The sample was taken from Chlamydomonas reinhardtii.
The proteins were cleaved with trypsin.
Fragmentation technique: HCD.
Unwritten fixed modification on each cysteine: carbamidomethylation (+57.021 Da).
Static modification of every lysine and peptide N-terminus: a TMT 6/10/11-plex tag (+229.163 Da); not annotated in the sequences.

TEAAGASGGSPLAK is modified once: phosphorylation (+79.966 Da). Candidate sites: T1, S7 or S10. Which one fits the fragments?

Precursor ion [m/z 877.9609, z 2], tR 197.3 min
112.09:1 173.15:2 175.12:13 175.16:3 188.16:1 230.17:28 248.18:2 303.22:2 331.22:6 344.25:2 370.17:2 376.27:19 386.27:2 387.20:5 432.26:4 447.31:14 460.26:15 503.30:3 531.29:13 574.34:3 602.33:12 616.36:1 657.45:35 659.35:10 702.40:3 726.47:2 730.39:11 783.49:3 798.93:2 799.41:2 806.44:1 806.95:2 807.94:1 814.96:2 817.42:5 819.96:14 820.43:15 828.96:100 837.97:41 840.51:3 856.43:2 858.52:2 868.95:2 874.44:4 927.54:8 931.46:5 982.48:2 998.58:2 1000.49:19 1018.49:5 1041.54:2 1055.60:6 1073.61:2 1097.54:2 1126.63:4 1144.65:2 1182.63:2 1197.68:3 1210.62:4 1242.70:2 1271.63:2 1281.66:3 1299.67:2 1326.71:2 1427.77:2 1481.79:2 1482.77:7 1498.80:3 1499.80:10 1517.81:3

The site of modification is S10; the peptide is TEAAGASGGS(+79.97)PLAK. The fragment evidence, b7 at 817.42, b8 at 874.44 and b9 at 931.46, agrees with S10 but not with S7. With the modification on S10 there is a fit to b2 at 460.26, b3 at 531.29 and b4 at 602.33; with it on T1 there is not.

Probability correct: 0.99
Labelled peaks: 230.17 -> intact tag | 303.22 -> a1 | 331.22 -> b1 | 376.27 -> y1 | 432.26 -> a2 | 447.31 -> y2 | 460.26 -> b2 | 503.30 -> a3 | 531.29 -> b3 | 574.34 -> a4 | 602.33 -> b4 | 657.45 -> y4 | 659.35 -> b5 | 702.40 -> a6 | 726.47 -> y5-H3PO4 | 730.39 -> b6 | 783.49 -> y6-H3PO4 | 799.41 -> b7-H2O | 806.44 -> y5-H2O | 817.42 -> b7 | 828.96 -> p-H3PO4^2 | 840.51 -> y7-H3PO4 | 856.43 -> b8-H2O | 868.95 -> p-H2O^2 | 874.44 -> b8 | 927.54 -> y8-H3PO4 | 931.46 -> b9 | 998.58 -> y9-H3PO4 | 1000.49 -> b10-H3PO4 | 1055.60 -> y10-H3PO4 | 1097.54 -> b11-H3PO4 | 1126.63 -> y11-H3PO4 | 1197.68 -> y12-H3PO4 | 1210.62 -> b12-H3PO4 | 1281.66 -> b13-H3PO4 | 1326.71 -> y13-H3PO4